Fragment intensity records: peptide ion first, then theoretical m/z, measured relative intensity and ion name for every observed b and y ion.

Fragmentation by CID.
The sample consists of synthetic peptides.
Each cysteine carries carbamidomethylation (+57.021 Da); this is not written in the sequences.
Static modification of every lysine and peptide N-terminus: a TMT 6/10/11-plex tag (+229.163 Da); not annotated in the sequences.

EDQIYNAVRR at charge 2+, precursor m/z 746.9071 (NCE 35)
331.220 30 [y2]
359.213 60 [b1]
474.240 310 [b2]
501.326 40 [y4]
510.291 130 [y8++]
567.804 120 [y9++]
602.298 90 [b3]
615.369 10 [y5]
659.851 200 [b9++]
715.382 999 [b4]
778.432 20 [y6]
878.446 30 [b5]
891.516 10 [y7]
992.489 30 [b6]
1019.574 180 [y8]
1063.526 30 [b7]
1134.601 30 [y9]
1162.594 50 [b8]
1318.695 270 [b9]

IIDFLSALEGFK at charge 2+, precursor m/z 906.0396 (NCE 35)
343.254 131 [b1]
376.276 184 [y1]
456.338 158 [b2]
523.344 79 [y2]
547.326 79 [y8++]
571.365 999 [b3]
580.366 421 [y3]
678.374 53 [y10++]
709.408 263 [y4]
718.434 342 [b4]
822.492 263 [y5]
831.518 473 [b5]
893.529 237 [y6]
918.550 158 [b6]
980.561 447 [y7]
989.587 184 [b7]
1093.646 184 [y8]
1102.671 105 [b8]
1231.714 315 [b9]
1240.714 841 [y9]
1355.741 210 [y10]
1435.803 105 [b11]
1468.825 210 [y11]

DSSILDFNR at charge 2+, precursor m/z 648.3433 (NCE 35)
345.197 90 [b1]
432.229 30 [b2]
436.230 759 [y3]
519.261 70 [b3]
551.257 30 [y4]
632.345 150 [b4]
664.341 30 [y5]
745.429 130 [b5]
777.425 30 [y6]
860.456 999 [b6]
864.457 40 [y7]
951.489 140 [y8]
1007.525 50 [b7]
1121.568 60 [b8]

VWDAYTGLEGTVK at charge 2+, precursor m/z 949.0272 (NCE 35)
329.239 130 [b1]
376.276 230 [y1]
475.344 90 [y2]
515.318 100 [b2]
576.392 50 [y3]
630.345 999 [b3]
633.413 340 [y4]
634.358 80 [y10++]
701.382 260 [b4]
762.456 190 [y5]
864.445 280 [b5]
875.540 120 [y6]
932.561 240 [y7]
965.493 100 [b6]
1022.514 130 [b7]
1033.609 330 [y8]
1135.599 170 [b8]
1196.672 210 [y9]
1264.641 240 [b9]
1267.710 739 [y10]
1321.663 40 [b10]
1382.736 140 [y11]
1422.710 70 [b11]
1521.779 60 [b12]
1568.816 220 [y12]

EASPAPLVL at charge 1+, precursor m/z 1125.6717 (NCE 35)
359.213 50 [b1]
430.250 80 [b2]
441.307 40 [y4]
517.282 270 [b3]
609.397 80 [y6]
614.335 30 [b4]
685.372 539 [b5]
696.429 20 [y7]
767.466 10 [y8]
782.425 30 [b6]
895.509 430 [b7]
994.577 999 [b8]

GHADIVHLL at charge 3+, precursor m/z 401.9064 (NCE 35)
132.102 10 [y1]
212.629 60 [b2++]
245.186 80 [y2]
248.147 40 [b3++]
305.661 150 [b4++]
362.203 80 [b5++]
382.245 30 [y3]
390.734 30 [y7++]
411.737 50 [b6++]
424.251 120 [b2]
480.267 999 [b7++]
481.313 110 [y4]
536.809 110 [b8++]
594.397 60 [y5]
610.315 20 [b4]
709.424 50 [y6]
780.461 20 [y7]
822.467 90 [b6]

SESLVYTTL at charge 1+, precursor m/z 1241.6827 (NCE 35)
446.245 90 [b2]
533.277 210 [b3]
646.361 470 [b4]
745.429 999 [b5]
908.493 789 [b6]
1009.540 579 [b7]
1110.588 250 [b8]

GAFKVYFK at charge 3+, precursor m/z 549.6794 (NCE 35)
188.642 30 [y1++]
287.192 70 [b1]
343.707 10 [y3++]
358.229 130 [b2]
376.276 330 [y1]
431.781 779 [b4++]
481.315 999 [b5++]
505.297 130 [b3]
523.344 519 [y2]
562.847 669 [b6++]
571.871 210 [y5++]
636.381 430 [b7++]
645.405 669 [y6++]
680.923 240 [y7++]
686.407 589 [y3]
785.476 220 [y4]
862.555 20 [b4]
961.624 40 [b5]
1124.687 30 [b6]
1271.755 20 [b7]

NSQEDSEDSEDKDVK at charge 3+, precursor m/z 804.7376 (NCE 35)
344.213 80 [b1]
376.276 190 [y1]
431.245 40 [b2]
474.318 679 [y4++]
475.344 599 [y2]
531.832 170 [y5++]
559.304 100 [b3]
590.371 70 [y3]
596.353 60 [y6++]
639.869 999 [y7++]
688.346 210 [b4]
697.382 350 [y8++]
761.904 140 [y9++]
862.933 140 [y11++]
890.405 50 [b6]
911.921 60 [b12++]
927.454 40 [y12++]
947.629 70 [y4]
969.434 949 [b13++]
991.484 40 [y13++]
1018.968 80 [b14++]
1019.448 170 [b7]
1035.000 140 [y14++]
1062.656 30 [y5]
1134.475 619 [b8]
1191.698 20 [y6]
1221.507 20 [b9]
1278.731 30 [y7]
1350.549 40 [b10]
1465.576 260 [b11]